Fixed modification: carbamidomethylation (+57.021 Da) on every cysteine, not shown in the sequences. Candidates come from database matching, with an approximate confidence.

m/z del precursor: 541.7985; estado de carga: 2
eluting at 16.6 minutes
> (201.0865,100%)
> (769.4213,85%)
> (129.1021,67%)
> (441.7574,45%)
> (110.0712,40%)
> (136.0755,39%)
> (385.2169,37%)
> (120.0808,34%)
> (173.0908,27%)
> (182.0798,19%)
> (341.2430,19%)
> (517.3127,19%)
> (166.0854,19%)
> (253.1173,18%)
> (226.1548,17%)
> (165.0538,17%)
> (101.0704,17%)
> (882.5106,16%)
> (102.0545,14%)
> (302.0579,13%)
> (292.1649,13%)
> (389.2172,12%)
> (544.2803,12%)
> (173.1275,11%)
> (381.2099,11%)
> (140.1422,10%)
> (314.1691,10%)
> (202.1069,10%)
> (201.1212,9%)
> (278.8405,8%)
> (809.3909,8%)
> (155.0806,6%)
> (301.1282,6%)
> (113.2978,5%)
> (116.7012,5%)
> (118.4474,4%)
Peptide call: AELPKYKSF
Conf.: 0.98
Modified residues: none
Molecular formula: C52H79N11O14
Calculated monoisotopic mass: 1081.5808 Da
Precursor mass error: +1.5 ppm
Matched intensity: 66%
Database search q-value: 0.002
Protein match: Myozenin-1 (MYOZ1, Q9NP98)
Protein positions: 213-221
Taxon: Homo sapiens
Measured neutral mass: 1081.582 Da
Order taken from the database: A1-E2, P4-K5
Ion assignments:
> (201.0865,100%) <b2>
> (769.4213,85%) <y6>
> (129.1021,67%) <?>
> (441.7574,45%) <y7++>
> (110.0712,40%) <?>
> (136.0755,39%) <imm(Y)>
> (385.2169,37%) <y6++>
> (120.0808,34%) <imm(F)>
> (173.0908,27%) <a2>
> (182.0798,19%) <?>
> (341.2430,19%) <?>
> (517.3127,19%) <internal PKYK>
> (166.0854,19%) <y1>
> (253.1173,18%) <y2>
> (226.1548,17%) <internal PK>
> (165.0538,17%) <?>
> (101.0704,17%) <?>
> (882.5106,16%) <y7>
> (102.0545,14%) <imm(E)>
> (302.0579,13%) <?>
> (292.1649,13%) <internal KY>
> (389.2172,12%) <internal PKY>
> (544.2803,12%) <y4>
> (173.1275,11%) <?>
> (381.2099,11%) <y3>
> (140.1422,10%) <?>
> (314.1691,10%) <b3>
> (202.1069,10%) <?>
> (201.1212,9%) <?>
> (278.8405,8%) <?>
> (809.3909,8%) <?>
> (155.0806,6%) <?>
> (301.1282,6%) <?>
> (113.2978,5%) <?>
> (116.7012,5%) <?>
> (118.4474,4%) <?>

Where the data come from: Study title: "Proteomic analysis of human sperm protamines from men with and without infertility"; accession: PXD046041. Sample organism: Homo sapiens. Hypotonic sperm lysis, reduction/alkylation, HCl acid extraction and TCA precipitation of protamines; SDS-PAGE protamine 1/2 bands digested with trypsin, chymotrypsin or elastase; nanoLC C18 30 min gradient, Orbitrap Fusion Lumos data-dependent MS/MS. Sample conditions: material: sperm; extract: acid-extracted protamines, gel bands of protamine 1 and 2. Protein digestion was performed with chymotrypsin. Mass spectrometer used: Orbitrap Fusion Lumos.